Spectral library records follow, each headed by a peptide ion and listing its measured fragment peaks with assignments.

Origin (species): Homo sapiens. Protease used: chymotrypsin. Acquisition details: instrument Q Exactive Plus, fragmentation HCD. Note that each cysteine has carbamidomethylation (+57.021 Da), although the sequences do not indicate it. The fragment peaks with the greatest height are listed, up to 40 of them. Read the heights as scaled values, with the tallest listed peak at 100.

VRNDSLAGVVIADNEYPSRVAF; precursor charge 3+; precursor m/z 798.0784
120.081  18 "b2-NH3^2+"
129.102  7
136.075  10 "imm. Y"
166.086  25 "y1"
185.164  8 "int. VI-CO"
213.159  8 "int. VI"
237.123  13 "y2"
244.092  7 "int. NE"
338.692  9 "y6^2+"
407.214  12 "b8^2+"
430.156  10 "int. ADNE"
442.750  12
456.747  37 "b9^2+"
492.289  9 "y4"
506.282  28 "b10^2+"
511.297  8 "int. PSRVA"
579.324  7 "y5"
676.376  100 "y6"
685.362  7 "b6"
756.398  14 "b7"
777.398  13 "b15^2+"
813.419  52 "b8"
839.439  43 "y7"
884.492  13 "a9"
912.487  79 "b9"
968.481  11 "y8"
983.562  11 "a10"
1011.556  69 "b10"
1029.025  11 "b19^2+"
1032.472  7
1082.524  16 "y9"
1114.076  8 "b21^2+"
1124.640  19 "b11"
1180.526  7 "y10-NH3"
1195.680  7 "b12"
1197.548  22 "y10"
1251.565  9 "y11-NH3"
1268.590  23 "y11"
1310.707  8 "b13"
1381.673  12 "y12"
Confidence: 0.99

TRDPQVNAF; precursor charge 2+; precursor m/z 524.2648
102.055  11
104.053  14
110.071  13
120.081  100 "imm. F"
129.102  56
133.032  18
136.076  34
143.118  12
150.058  46
158.092  12 "int. NA-CO"
165.055  7
166.086  42 "y1"
182.081  10
186.087  13 "int. NA"
214.118  13 "int. VN"
237.122  17 "y2"
244.134  11
285.652  8
293.114  10
297.126  31
299.650  13 "b5^2+"
310.175  7
326.674  7
349.185  7 "b6^2+"
373.183  17 "b3"
427.209  13
435.721  19
441.724  14 "b8^2+"
449.714  7
487.261  7
570.293  11
598.294  50 "b5"
669.368  19 "a6"
697.362  27 "b6"
751.361  25
763.381  8
811.403  35 "b7"
854.449  13 "a8"
882.437  11 "b8"
898.428  15
Confidence: 0.99

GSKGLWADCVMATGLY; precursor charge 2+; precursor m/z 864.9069
101.071  17
104.053  27 "imm. M"
110.071  30
120.081  64
129.102  100
130.065  17
133.043  16 "imm. C(cam)"
136.076  74 "imm. Y"
143.118  45 "int. GL-CO"
159.077  15 "int. TG"
159.091  97 "imm. W"
165.055  19
171.113  31 "int. GL"
182.081  89 "y1"
185.092  14
201.123  18
210.025  20
212.103  18
229.155  18
230.170  18
245.076  14
269.161  20
272.160  37 "int. TGL"
295.165  41 "y2"
302.098  38
315.203  21
343.197  20 "int. ATGL"
415.182  20
443.263  22 "b5"
453.233  16 "y4"
577.210  23
629.341  27 "b6"
700.372  19 "b7"
815.395  17 "b8"
975.421  16 "b9"
1074.500  26 "b10"
1205.531  27 "b11"
1248.569  15
1276.573  29 "b12"
1434.665  32 "b14"
Confidence: 0.99

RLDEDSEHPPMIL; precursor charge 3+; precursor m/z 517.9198
102.055  8 "imm. E"
104.053  17 "imm. M"
109.158  6
110.071  33 "imm. H"
120.081  24
129.102  30
132.102  96 "y1"
136.076  24
165.055  6
166.086  8
182.081  12
195.113  9 "int. PP"
199.181  6
210.025  10
229.155  10
235.119  7 "int. HP"
245.185  12 "y2"
263.138  9
293.112  7
298.159  17
308.140  5
326.152  33 "int. PPM"
385.218  11 "b3"
411.243  31
439.238  19 "int. PPMI"
477.717  8
491.714  74 "b8^2+"
540.240  51 "b9^2+"
574.769  13
588.767  27 "b10^2+"
616.285  16
629.285  14 "b5"
640.289  34
654.287  100 "b11^2+"
696.830  26
710.832  15 "b12^2+"
789.393  9
845.363  27 "b7"
954.428  15 "a8"
982.422  91 "b8"
Confidence: 0.99